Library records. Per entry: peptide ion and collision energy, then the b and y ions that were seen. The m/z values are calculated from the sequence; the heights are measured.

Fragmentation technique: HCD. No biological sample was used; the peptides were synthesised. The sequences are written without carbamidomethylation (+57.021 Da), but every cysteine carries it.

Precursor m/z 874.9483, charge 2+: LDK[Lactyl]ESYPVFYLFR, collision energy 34
```text
175.119 96 (y1)
229.118 52 (b2)
322.187 50 (y2)
429.234 212 (b3)
435.271 68 (y3)
471.266 5 (y7++)
558.277 27 (b4)
576.285 8 (b9++)
598.335 80 (y4)
645.309 15 (b5)
745.403 103 (y5)
844.472 48 (y6)
941.524 999 (y7)
1104.588 253 (y8)
1191.620 555 (y9)
1320.662 299 (y10)
1520.778 34 (y11)
1635.805 12 (y12)
```

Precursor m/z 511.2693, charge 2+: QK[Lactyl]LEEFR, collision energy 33
```text
175.119 339 (y1)
322.187 350 (y2)
329.182 65 (b2)
451.230 389 (y3)
580.273 999 (y4)
693.357 730 (y5)
893.473 74 (y6)
```

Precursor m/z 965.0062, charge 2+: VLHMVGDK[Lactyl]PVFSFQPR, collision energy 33
```text
175.119 87 (y1)
272.172 98 (y2)
350.219 999 (b3)
481.259 363 (b4)
580.328 120 (b5)
634.331 111 (y5)
752.376 87 (b7)
781.399 71 (y6)
858.930 254 (y14++)
952.492 92 (b8)
977.520 597 (y8)
1177.636 529 (y9)
1292.663 172 (y10)
1349.685 868 (y11)
1448.753 779 (y12)
1579.794 446 (y13)
1716.853 72 (y14)
```